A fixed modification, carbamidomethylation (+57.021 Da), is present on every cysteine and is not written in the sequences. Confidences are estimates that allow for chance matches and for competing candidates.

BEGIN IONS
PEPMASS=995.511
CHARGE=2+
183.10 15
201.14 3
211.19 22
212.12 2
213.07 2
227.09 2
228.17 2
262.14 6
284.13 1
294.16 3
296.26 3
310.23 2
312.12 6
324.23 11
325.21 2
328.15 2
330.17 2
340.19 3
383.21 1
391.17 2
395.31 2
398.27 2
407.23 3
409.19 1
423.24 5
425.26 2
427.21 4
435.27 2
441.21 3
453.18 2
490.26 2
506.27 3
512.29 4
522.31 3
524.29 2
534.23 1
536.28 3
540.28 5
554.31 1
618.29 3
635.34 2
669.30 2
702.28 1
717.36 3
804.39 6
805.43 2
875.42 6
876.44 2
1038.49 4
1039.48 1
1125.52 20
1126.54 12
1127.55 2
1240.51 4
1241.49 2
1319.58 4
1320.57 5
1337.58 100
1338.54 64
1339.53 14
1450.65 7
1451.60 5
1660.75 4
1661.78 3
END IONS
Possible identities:
  VTEPIIPDSYASVQVESR (99%)
Modified residues: none
Formula: C87H140N22O31
Share of listed intensity explained: 75%
Backbone bonds with an ion: 15 of 17
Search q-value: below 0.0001
Species: Trichodesmium erythraeum
Precursor neutral mass: 1989.007 Da
Identified fragments:
* 1337.58 = y12
* 1338.54 = y12 iso1
* 1125.52 = y10
* 183.10 = b2-H2O
* 1126.54 = y10 iso1
* 1450.65 = y13
* 804.39 = y7
* 262.14 = y2
* 312.12 = b3-H2O
* 875.42 = y8
* 540.28 = b5
* 1451.60 = y13 iso1
* 1320.57 = y12-NH3
* 427.21 = b4
* 1038.49 = y9
* 1240.51 = y11
* 512.29 = a5
* 1660.75 = y15
* 1319.58 = y12-H2O
* 618.29 = y5
* 522.31 = b5-H2O
* 1661.78 = y15 iso1
* 201.14 = b2
* 717.36 = y6
* 876.44 = y8 iso1
* 330.17 = b3
* 635.34 = b6-H2O
* 391.17 = y3
* 669.30 = y12++
* 490.26 = y4
* 1241.49 = y11 iso1
* 805.43 = y7 iso1
* 1039.48 = y9 iso1
* 409.19 = b4-H2O

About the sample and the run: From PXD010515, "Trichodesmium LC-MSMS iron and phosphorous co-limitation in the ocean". Organism(s): Trichodesmium erythraeum IMS101. Recorded for this sample: strain: IMS101. The sample was digested using trypsin. MS used: Orbitrap Fusion. Expect fragment mass errors of up to 0.5 m/z.